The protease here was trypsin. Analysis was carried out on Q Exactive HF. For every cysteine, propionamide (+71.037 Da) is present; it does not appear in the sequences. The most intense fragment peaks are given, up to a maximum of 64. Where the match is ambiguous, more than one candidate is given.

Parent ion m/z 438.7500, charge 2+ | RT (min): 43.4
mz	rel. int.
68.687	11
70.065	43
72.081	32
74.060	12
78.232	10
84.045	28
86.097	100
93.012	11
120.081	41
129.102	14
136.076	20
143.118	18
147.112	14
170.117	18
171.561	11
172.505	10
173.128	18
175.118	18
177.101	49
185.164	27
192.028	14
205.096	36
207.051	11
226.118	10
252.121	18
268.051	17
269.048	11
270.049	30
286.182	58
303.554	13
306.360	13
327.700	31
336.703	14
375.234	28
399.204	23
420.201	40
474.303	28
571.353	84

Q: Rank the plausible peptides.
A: GFTPVSLR 98%

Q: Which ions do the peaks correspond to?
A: y1 at 175.118 | y3 at 375.234 | y4 at 474.303 | y5 at 571.353 | y5(2+) at 286.182 | y6(2+) at 336.703 | b2 at 205.096 | y6-H2O(2+) at 327.700 | a2 at 177.101 | imm P at 70.065 | imm V at 72.081 | imm T at 74.060 | imm L/I at 86.097 | imm F at 120.081

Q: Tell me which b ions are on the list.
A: b2.

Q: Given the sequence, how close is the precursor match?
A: Calculated m/z 438.7505 implies an error of -1.2 ppm.

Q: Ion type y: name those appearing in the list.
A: y1, y3, y4, y5 and y6.

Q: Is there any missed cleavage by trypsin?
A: None.